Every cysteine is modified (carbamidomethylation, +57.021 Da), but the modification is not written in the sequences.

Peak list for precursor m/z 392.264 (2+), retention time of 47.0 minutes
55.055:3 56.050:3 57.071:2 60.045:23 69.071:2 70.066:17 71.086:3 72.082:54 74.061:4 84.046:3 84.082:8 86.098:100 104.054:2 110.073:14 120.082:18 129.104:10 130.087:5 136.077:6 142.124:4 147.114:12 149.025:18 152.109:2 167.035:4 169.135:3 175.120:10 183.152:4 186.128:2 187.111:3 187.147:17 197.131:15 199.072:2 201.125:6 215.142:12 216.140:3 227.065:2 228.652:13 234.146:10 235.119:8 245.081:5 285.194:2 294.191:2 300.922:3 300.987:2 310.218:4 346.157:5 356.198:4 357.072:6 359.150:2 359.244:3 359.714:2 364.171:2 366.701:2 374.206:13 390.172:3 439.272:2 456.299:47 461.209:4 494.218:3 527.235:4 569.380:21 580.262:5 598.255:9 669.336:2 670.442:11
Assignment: LTLPLAR
Match probability: 0.85
Close rivals: something else 0.15
Chemical formula: C36H66N10O9 | Theoretical neutral mass: 782.5014 Da | Observed mass: 782.513 Da | Specificity: one end was not made by the enzyme | Residues whose order the peaks leave open: L5-A6
Ions assigned: {"Imm-P": 70.07, "Imm-T": 74.06, "Imm-L/I": 86.10, "y1": 175.12, "a2": 187.15, "b2-H2O": 197.13, "b2": 215.14, "y4 2+": 228.65, "y5 2+": 285.19, "b3-H2O": 310.22, "y3": 359.24, "y4-NH3": 439.27, "y4": 456.30, "y5": 569.38, "y6": 670.44}

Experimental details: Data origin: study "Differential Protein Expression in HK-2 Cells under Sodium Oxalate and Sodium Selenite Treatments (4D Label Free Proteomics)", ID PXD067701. Species of origin: Homo sapiens. Proteolysis was carried out with trypsin. MS instrument: Q Exactive | fragmentation: HCD.